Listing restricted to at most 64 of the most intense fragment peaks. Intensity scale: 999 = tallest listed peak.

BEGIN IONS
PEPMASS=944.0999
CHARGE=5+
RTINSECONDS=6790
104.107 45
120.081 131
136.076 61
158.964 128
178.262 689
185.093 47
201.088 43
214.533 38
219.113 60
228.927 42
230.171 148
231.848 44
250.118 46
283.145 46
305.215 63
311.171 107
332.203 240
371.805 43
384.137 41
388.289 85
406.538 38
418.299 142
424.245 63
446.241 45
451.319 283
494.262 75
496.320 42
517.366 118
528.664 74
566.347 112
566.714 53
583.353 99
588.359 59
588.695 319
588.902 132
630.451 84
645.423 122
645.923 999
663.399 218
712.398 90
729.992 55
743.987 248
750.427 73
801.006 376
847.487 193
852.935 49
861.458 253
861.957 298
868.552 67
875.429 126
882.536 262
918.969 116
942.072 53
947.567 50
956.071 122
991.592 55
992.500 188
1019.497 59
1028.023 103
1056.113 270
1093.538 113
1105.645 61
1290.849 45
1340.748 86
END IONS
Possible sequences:
* (tmtpro)-LVLNK(tmtpro)NPVNYFAEVEQMAFDPSNM(ox)PPGIEPSPDK(tmtpro) | possible
* (tmtpro)-LVLNK(tmtpro)NPVNYFAEVEQM(ox)AFDPSNMPPGIEPSPDK(tmtpro) | possible
These differ only in where the modification sits.
Protein match: Catalase (Cat, P24270)
Location: 316-349
Labelled peaks (best match): y1 +K(tmtpro) = 451.32; y2 +D = 566.35; y3 +P = 663.40; y3^2 = 332.20; y4 +S = 750.43; y5 +P = 847.49; y5^2 = 424.25; y10 = 1340.75; b1 +(tmtpro)-L = 418.30; b2 +V = 517.37; b3 +L = 630.45; b5^2 +NK(tmtpro) = 588.90; b6 +N = 1290.85; b6^2 = 645.92; b8^2 +PV = 743.99; b9^2 +N = 801.01; b10^2 +Y = 882.54; b11^2 +F = 956.07; b12^2 +A = 991.59; b13^2 +E = 1056.11; b14^2 +V = 1105.65; b11-NH3^2 = 947.57; internal PS = 185.09; internal AE = 201.09; internal FA = 219.11; internal NPV = 311.17; internal PPGIE = 494.26; immonium F = 120.08; immonium Y = 136.08; tag ion = 305.22

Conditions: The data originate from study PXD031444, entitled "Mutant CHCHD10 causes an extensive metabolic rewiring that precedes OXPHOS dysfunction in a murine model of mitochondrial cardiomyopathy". The sample comes from Mus musculus. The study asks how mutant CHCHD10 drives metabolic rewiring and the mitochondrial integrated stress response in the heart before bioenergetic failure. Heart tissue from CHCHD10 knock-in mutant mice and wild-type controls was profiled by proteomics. Sample details: material: heart. The peptides result from digestion with trypsin. Acquired on Orbitrap Fusion Lumos with HCD.